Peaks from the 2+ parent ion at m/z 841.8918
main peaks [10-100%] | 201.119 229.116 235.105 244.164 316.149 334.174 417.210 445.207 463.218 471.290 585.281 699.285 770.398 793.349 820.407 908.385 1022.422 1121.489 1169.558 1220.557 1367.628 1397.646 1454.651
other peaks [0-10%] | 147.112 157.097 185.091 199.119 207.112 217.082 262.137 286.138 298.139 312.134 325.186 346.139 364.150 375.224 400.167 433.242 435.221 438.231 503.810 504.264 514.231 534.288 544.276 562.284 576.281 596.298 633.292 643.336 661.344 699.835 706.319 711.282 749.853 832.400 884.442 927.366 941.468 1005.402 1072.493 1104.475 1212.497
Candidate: VESFVVNDSSDEIDK (confident, 99%)
Modifications: none
Elemental formula: C71H111N17O30
Calculated mass: 1681.7683 Da
Precursor mass error: +0.5 ppm
Intensity explained: 62%
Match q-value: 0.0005
Peaks accounted for:
y1: 147.11
y2: 262.14
y3: 375.22
y4: 504.26
y6: 706.32
y7: 793.35
y8: 908.39
y9: 1022.42
y10: 1121.49
y11: 1220.56
y12: 1367.63
y13: 1454.65
b2: 229.12
b3: 316.15
b4: 463.22
b5: 562.28
b6: 661.34
y9-17: 1005.40
y10-17: 1104.48
b3-18: 298.14
b4-18: 445.21
b5-18: 544.28
b6-18: 643.34
a2: 201.12
a4: 435.22
a5: 534.29
internal SF-28: 207.11
internal ES: 217.08
internal SF: 235.11
internal SFV: 334.17
internal ESF-18: 346.14
internal ESF: 364.15
internal SFVV: 433.24

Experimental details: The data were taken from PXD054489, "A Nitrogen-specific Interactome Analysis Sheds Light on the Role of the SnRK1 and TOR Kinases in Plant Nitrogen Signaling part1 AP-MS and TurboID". The sample derives from Arabidopsis thaliana. Sample conditions: strain: PSB-D cell culture; material: cell suspension culture cells. Digestion: trypsin. The instrument used was Q Exactive.